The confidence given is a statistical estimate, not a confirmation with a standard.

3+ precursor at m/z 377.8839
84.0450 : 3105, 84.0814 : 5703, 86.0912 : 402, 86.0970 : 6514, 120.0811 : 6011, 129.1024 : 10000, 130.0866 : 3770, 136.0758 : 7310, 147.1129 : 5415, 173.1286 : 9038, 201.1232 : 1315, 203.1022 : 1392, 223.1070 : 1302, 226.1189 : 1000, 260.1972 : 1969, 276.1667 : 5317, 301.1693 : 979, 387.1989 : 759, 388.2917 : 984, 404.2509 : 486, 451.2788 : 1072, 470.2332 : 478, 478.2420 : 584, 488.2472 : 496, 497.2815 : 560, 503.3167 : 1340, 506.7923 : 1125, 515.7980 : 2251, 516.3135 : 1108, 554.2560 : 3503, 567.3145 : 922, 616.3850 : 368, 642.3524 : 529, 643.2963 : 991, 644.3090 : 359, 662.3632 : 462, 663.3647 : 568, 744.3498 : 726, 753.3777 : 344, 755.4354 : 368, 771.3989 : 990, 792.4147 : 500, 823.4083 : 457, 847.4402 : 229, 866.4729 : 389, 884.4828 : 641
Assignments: y1-18 (129.1024), immonium L/I (86.0970), immonium K-17 (84.0814), y1 (147.1129), y1-17 (130.0866), immonium E-18 (84.0450), y8^2 (515.7980), y2 (260.1972), a2 (203.1022), y4 (503.3167), y8-18^2 (506.7923), y7^2 (451.2788), y3 (388.2917), b3 (387.1989), b6 (744.3498)
Best candidate: TERELDKIK
How sure: 99%
Elemental formula: C48H86N14O17
Precursor error: +0.3 ppm
Explained intensity: 49%
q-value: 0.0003
Source protein: Nuclear RNA export factor 1 (Nxf1, Q99JX7)
Organism: Mus musculus
Observed mass: 1130.630 Da

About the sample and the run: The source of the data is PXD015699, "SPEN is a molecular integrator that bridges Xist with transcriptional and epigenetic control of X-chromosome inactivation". Taxon: Mus musculus. Sample details: material: nuclear extract; extract: GFP-trap immunoprecipitate. Digestion: trypsin. MS instrument: Q Exactive HF-X | fragmentation: HCD.